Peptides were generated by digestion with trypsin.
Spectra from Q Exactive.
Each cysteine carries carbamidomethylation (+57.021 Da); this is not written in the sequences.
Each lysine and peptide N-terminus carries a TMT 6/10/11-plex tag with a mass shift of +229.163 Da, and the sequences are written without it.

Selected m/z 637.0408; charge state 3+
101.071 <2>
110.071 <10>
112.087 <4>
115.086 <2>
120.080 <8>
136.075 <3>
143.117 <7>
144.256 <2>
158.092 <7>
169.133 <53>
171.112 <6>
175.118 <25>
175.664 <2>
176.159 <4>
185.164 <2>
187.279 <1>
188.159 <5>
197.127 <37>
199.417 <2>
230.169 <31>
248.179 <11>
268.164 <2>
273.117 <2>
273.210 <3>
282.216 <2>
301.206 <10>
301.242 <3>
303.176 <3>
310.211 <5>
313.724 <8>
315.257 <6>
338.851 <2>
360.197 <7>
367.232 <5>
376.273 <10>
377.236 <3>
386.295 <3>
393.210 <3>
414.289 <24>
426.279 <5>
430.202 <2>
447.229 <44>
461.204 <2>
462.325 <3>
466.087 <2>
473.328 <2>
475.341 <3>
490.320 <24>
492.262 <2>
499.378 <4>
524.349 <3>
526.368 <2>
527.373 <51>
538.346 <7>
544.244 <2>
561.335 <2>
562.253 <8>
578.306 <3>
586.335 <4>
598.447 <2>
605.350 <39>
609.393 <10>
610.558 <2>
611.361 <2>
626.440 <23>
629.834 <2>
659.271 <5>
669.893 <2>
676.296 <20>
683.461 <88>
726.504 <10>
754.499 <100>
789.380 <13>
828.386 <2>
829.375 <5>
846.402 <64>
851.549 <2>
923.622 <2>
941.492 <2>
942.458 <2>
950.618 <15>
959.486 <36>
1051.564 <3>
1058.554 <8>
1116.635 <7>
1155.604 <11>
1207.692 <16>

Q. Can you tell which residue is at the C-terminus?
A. Arginine (R).

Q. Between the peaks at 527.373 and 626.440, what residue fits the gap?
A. Gap 99.067: valine (V), residue mass 99.068.

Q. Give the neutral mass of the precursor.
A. The value is 1908.101 Da, the product of (m/z − 1.00728) and 3.

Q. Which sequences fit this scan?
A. ALLVGAPVIGLNDSGGAR 99%

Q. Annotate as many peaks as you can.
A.
* 754.499 = b6
* 683.461 = b5
* 846.402 = y9
* 169.133 = int. PV-CO
* 527.373 = b3
* 447.229 = y5
* 197.127 = int. PV
* 959.486 = y10
* 230.169 = tag ion
* 175.118 = y1
* 414.289 = b2
* 626.440 = b4
* 676.296 = y7
* 950.618 = b8
* 789.380 = y8
* 1155.604 = y12
* 301.206 = b1
* 726.504 = a6
* 562.253 = y6
* 1058.554 = y11
* 158.092 = y1-NH3
* 143.117 = int. IG-CO
* 360.197 = y4
* 171.112 = int. IG
* 829.375 = y9-NH3
* 659.271 = y7-NH3
* 367.232 = int. PVIG
* 310.211 = int. PVI
* 499.378 = a3
* 112.087 = immonium R-NH3
* 386.295 = a2
* 578.306 = y12++
* 303.176 = y3
* 273.210 = a1
* 942.458 = y10-NH3
* 430.202 = y5-NH3
* 851.549 = b7
* 828.386 = y9-H2O
* 268.164 = int. APV
* 598.447 = a4
* 273.117 = y6-NH3++
* 544.244 = y6-H2O

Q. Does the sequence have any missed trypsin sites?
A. Count: 0.

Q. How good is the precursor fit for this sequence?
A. The calculated m/z is 637.0405, so the error is +0.5 ppm.

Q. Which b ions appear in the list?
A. b1, b2, b3, b4, b5, b6, b7 and b8.